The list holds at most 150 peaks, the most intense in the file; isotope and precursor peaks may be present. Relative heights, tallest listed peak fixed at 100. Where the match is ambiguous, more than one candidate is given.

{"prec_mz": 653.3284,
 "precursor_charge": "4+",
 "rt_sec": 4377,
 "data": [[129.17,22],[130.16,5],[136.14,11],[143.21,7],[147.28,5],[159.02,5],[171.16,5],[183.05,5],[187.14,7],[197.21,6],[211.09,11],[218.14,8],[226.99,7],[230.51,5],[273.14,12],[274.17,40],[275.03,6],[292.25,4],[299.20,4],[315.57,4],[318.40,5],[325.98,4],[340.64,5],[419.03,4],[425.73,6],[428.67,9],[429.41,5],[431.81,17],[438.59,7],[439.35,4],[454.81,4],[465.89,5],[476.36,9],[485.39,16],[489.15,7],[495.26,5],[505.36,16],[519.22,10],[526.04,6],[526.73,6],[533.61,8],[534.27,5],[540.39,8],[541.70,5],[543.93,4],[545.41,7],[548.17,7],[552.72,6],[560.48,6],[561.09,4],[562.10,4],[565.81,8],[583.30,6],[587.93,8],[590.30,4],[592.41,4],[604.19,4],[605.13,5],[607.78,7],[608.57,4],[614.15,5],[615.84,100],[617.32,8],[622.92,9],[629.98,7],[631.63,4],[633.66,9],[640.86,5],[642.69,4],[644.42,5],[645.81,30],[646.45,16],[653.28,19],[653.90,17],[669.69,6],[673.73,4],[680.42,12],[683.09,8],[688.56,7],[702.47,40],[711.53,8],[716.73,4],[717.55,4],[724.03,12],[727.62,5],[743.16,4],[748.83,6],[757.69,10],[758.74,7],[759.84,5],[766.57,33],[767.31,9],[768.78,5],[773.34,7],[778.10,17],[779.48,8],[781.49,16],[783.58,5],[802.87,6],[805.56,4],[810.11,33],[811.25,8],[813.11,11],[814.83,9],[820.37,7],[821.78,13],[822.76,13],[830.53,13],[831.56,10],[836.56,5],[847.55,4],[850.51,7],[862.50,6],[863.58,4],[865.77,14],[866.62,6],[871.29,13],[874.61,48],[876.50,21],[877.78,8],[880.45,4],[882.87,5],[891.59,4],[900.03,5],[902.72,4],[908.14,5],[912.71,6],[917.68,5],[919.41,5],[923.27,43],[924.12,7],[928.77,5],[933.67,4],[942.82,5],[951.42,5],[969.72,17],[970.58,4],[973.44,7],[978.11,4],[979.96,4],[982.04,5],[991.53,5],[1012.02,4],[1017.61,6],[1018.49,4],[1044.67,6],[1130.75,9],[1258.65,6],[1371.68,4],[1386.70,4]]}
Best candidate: YKGLGEMTAQQLWETTLDRDVR
Confidence: 99%
Mods: none
Molecular formula: C113H180N32O37S
Calculated mass: 2609.2908 Da
Precursor error: -2.4 ppm
Intensity explained: 23%
Precursor neutral mass: 2609.284 Da
Interpreted peaks: 136.14 Imm-Y | 159.02 Imm-W | 273.14 y_4++ | 274.17 y_2 | 292.25 b_2 | 476.36 b_9++ | 519.22 b_5 | 540.39 b_10++ | 545.41 y_4 | 645.81 y_10++ | 702.47 y_11++ | 766.57 y_12++ | 773.34 y_6 | 779.48 b_7 | 813.11 b_21+++ | 830.53 y_13++ | 865.77 y_14++ | 874.61 y_7 | 880.45 b_8 | 951.42 b_9

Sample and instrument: Derived from Methylorubrum extorquens PA1. Recorded for this sample: strain: PA1; material: bacterial cells. Enzyme: trypsin. Acquired on Orbitrap Fusion with HCD. Low-resolution MS/MS; allow 0.5 m/z on fragment masses.